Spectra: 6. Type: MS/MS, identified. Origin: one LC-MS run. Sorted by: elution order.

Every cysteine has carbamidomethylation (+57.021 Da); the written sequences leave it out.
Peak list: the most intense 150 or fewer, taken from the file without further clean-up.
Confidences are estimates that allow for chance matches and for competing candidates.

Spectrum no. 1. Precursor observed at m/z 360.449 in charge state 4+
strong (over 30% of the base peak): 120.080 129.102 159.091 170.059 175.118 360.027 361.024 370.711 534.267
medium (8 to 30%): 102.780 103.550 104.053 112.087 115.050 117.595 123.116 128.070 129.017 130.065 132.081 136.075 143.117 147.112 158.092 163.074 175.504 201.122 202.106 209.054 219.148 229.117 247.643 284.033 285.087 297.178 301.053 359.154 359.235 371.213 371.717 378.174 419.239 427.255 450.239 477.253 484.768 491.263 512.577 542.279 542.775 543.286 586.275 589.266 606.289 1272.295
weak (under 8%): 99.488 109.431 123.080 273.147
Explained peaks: 175.118 (y1 +R) | 247.643 (y3++ +YR) | 297.178 (y4++ +V) | 370.711 (y5++ +F) | 427.255 (y6++ +I) | 484.768 (y7++ +D) | 542.279 (y8++ +D) | 115.050 (b2 +GG) | 586.275 (b6) | 158.092 (y1-NH3) | 477.253 (y3-NH3) | 201.122 (int. DI-CO) | 229.117 (int. DI) | 359.154 (int. KDD) | 419.239 (int. VYR) | 112.087 (Imm-R-NH3) | 120.080 (Imm-F) | 136.075 (Imm-Y) | 371.213 (y5++ isotope) | 371.717 (y5++ 2nd isotope)
Call: GGIKDDIFVYRR, probability 99%
Monoisotopic mass: 1437.7728 Da
Intensity explained: 42%
Bond coverage: 8 of 11
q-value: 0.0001

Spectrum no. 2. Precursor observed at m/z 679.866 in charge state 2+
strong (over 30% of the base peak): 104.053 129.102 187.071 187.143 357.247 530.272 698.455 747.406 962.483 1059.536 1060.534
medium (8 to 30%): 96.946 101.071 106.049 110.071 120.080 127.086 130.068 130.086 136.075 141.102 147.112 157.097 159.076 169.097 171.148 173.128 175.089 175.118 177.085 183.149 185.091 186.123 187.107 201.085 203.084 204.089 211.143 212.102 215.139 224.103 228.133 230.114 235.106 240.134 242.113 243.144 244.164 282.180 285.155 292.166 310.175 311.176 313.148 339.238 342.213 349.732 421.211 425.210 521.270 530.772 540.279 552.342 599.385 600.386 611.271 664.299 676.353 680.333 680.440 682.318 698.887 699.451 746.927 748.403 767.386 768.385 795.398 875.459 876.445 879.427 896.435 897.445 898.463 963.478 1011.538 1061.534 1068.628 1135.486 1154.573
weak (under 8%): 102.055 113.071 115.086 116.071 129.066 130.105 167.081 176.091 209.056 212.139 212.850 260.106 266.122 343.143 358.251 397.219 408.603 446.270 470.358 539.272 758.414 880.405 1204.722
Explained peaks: 175.118 (y1 +R) | 446.270 (y4 +TLG) | 676.353 (y6 +TE) | 875.459 (y9 +GAA) | 962.483 (y10 +S) | 1059.536 (y11 +P) | 530.272 (y11++) | 187.107 (b2 +VS) | 521.270 (y11-H2O++) | 169.097 (b2-H2O) | 282.180 (b3-H2O) | 224.103 (int. PSG-H2O) | 242.113 (int. PSG) | 313.148 (int. PSGA) | 102.055 (Imm-E) | 530.772 (y11++ isotope) | 1060.534 (y11 isotope) | 1061.534 (y11 2nd isotope)
Call: VSLPSGAATETLGR, probability 99%
Monoisotopic mass: 1357.7201 Da
Intensity explained: 22%
Bond coverage: 7 of 13
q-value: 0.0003

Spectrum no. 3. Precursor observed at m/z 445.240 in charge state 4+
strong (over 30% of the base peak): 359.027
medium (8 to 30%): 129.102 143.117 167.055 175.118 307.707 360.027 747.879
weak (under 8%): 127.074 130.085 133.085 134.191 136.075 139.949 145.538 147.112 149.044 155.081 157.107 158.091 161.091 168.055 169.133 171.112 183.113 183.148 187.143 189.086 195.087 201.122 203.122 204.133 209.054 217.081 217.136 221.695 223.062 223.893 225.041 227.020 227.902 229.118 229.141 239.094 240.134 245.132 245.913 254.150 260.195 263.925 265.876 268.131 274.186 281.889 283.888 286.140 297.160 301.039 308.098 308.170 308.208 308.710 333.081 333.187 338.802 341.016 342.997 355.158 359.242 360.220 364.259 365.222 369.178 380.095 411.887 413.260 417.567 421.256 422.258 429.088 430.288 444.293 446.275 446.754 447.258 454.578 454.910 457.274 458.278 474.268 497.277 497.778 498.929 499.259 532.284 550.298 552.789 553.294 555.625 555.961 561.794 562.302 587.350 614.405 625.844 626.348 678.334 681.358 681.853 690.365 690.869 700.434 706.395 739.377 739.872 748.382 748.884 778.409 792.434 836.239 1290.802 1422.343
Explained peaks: 175.118 (y1 +R) | 430.288 (y3 +VR) | 614.405 (y5 +AL) | 307.707 (y5++) | 365.222 (y6++ +D) | 497.277 (y8++ +TY) | 561.794 (y9++ +E) | 625.844 (y10++ +K) | 417.567 (y10+++) | 690.365 (y11++ +E) | 747.879 (y12++ +D) | 498.929 (y12+++) | 555.625 (y14+++ +GL) | 171.112 (b2 +LG) | 157.107 (y1-H2O) | 158.091 (y1-NH3) | 413.260 (y3-NH3) | 552.789 (y9-H2O++) | 681.358 (y11-H2O++) | 681.853 (y11-NH3++) | 739.377 (y12-NH3++) | 143.117 (a2) | 286.140 (int. GLD) | 136.075 (Imm-Y) | 308.208 (y5++ isotope) | 308.710 (y5++ 2nd isotope) | 497.778 (y8++ isotope) | 499.259 (y12+++ isotope) | 553.294 (y9-H2O++ isotope) | 555.961 (y14+++ isotope) | 626.348 (y10++ isotope) | 690.869 (y11++ isotope) | 748.382 (y12++ isotope) | 748.884 (y12++ 2nd isotope)
Call: LGLDEKETYDALVRR, probability 99%
Monoisotopic mass: 1776.9370 Da
Intensity explained: 30%
Bond coverage: 11 of 14
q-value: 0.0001
Probable second peptide in the scan: TSLLDAIR/2 at m/z 444.76, with 189.086 (b2) | 359.242 (y3) | 474.268 (y4) | 587.350 (y5) | 700.434 (y6)

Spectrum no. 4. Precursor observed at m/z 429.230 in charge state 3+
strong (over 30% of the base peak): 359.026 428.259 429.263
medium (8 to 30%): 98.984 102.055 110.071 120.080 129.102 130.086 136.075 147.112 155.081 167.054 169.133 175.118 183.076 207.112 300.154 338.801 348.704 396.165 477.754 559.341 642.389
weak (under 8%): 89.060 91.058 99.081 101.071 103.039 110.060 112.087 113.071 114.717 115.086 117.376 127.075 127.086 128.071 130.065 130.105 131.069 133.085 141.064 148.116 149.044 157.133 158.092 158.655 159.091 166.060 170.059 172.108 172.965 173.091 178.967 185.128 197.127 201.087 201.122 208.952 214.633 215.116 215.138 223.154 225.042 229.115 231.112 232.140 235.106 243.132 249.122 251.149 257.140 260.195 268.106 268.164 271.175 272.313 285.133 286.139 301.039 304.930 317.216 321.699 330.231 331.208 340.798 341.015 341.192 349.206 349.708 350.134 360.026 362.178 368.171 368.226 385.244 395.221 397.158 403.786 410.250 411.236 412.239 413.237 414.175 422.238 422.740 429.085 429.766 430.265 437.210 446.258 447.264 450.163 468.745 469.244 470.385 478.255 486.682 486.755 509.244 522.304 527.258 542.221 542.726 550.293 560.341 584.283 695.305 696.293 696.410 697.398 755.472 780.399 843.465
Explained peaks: 147.112 (y1 +K) | 260.195 (y2 +L) | 317.216 (y3 +G) | 446.258 (y4 +E) | 559.341 (y5 +L) | 348.704 (y6++ +H) | 843.465 (y7 +F) | 422.238 (y7++) | 486.755 (y8++ +E) | 201.087 (b2 +EA) | 129.102 (y1-H2O) | 130.086 (y1-NH3) | 413.237 (y7-H2O++) | 477.754 (y8-H2O++) | 183.076 (b2-H2O) | 102.055 (a1) | 173.091 (a2) | 300.154 (int. LEG) | 396.165 (int. EFH-H2O) | 414.175 (int. EFH) | 437.210 (int. HLEG) | 527.258 (int. IEFH) | 110.071 (Imm-H) | 120.080 (Imm-F) | 130.105 (y1-H2O isotope) | 148.116 (y1 isotope) | 349.206 (y6++ isotope) | 349.708 (y6++ 2nd isotope) | 422.740 (y7++ isotope) | 447.264 (y4 isotope) | 478.255 (y8-H2O++ isotope) | 560.341 (y5 isotope)
Call: EAIEFHLEGLK, probability 99%
Monoisotopic mass: 1284.6714 Da
Intensity explained: 30%
Bond coverage: 9 of 10
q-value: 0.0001

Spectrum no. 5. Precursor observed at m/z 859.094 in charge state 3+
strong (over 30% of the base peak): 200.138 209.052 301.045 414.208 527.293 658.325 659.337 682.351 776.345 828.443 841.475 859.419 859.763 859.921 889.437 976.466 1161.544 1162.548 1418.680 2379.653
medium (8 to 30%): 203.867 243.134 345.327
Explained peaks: 776.345 (y6) | 889.437 (y7 +L) | 976.466 (y8 +S) | 1161.544 (y10 +GQ) | 1418.680 (y13 +GSL) | 414.208 (b3 +RQE) | 527.293 (b4 +I) | 658.325 (b5 +M) | 243.134 (int. EI) | 1162.548 (y10 isotope)
Call: RQEIMKEIEGSLGQSLTEDQQR, probability 90%
Monoisotopic mass: 2574.2708 Da
Intensity explained: 52%
Bond coverage: 8 of 21
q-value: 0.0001

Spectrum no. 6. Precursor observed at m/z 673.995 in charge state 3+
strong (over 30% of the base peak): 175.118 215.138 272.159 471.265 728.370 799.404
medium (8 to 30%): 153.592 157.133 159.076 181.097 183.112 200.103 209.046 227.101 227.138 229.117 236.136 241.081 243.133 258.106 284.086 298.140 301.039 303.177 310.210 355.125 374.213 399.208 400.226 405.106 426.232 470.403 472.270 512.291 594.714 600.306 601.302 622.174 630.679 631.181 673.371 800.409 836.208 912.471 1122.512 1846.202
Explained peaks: 303.177 (y3 +GRA) | 374.213 (y4 +A) | 471.265 (y5 +P) | 236.136 (y5++) | 600.306 (y6 +E) | 728.370 (y7 +Q) | 799.404 (y8 +A) | 159.076 (b2 +SA) | 272.159 (b3 +L) | 298.140 (int. EPA) | 405.106 (int. CDE) | 472.270 (y5 isotope) | 800.409 (y8 isotope)
Call: SALITACDEFLAQEPAGRA, probability 90%
Monoisotopic mass: 2018.9731 Da
Intensity explained: 42%
Bond coverage: 8 of 18
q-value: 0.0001

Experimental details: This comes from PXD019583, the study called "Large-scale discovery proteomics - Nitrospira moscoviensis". The sample is from Nitrospira moscoviensis. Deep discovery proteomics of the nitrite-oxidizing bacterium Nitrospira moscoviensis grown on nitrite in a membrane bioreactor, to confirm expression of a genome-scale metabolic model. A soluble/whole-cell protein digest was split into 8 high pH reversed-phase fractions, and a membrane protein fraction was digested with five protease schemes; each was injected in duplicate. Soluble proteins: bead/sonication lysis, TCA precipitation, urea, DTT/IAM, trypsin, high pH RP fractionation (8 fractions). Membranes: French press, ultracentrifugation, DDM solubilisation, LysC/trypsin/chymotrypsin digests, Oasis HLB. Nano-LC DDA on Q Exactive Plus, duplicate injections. Sample details: run type: fraction series; strain: M-1; genome: NZ_CP011801.1; material: cells; medium: NOB mineral salts medium with nitrite; setting: membrane bioreactor, steady state; extract: soluble protein fraction, high pH reversed-phase fractionated; fraction: high pH fraction 4. Digestion was done with trypsin.